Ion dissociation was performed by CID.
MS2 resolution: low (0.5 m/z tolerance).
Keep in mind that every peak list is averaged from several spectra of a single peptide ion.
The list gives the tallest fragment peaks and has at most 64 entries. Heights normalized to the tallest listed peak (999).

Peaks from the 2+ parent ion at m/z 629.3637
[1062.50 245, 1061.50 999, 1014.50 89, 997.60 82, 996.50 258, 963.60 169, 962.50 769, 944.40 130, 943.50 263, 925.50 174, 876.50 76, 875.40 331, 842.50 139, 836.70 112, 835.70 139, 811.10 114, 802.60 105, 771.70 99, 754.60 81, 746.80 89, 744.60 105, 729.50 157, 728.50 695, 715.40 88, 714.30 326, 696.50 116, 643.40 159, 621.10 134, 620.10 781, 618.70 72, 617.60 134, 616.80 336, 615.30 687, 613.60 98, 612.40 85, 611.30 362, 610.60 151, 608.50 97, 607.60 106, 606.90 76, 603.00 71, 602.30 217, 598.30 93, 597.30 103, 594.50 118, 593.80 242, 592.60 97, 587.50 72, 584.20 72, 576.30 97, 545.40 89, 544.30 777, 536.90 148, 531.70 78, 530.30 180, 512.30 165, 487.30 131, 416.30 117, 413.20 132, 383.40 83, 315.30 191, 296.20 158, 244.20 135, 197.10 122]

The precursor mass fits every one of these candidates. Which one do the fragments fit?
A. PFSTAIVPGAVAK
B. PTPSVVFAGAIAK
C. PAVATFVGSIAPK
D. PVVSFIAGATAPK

D, sequence PVVSFIAGATAPK. Matched fragment ions of the b and y series: 3 for A, 6 for B, 6 for C and 21 for D.

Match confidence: 0.99
Peak identities: y2 244.20, y3 315.30, y4 416.30, y5 487.30, y6 544.30, y7 615.30, y8 728.50, y9 875.40, y10 962.50, y11 1061.50, y11++ 531.70, b2 197.10, b3 296.20, b5 530.30, b6 643.40, b7 714.30, b9 842.50, b10 943.50, b11 1014.50, y7-H2O 597.30, b5-H2O 512.30, b10-H2O 925.50, b11-H2O 996.50, p-H2O++ 620.10, y6 iso1 545.40, b7 iso1 715.40, y8 iso1 729.50, y9 iso1 876.50, b10 iso1 944.40, y10 iso1 963.60, b11-H2O iso1 997.60, y11 iso1 1062.50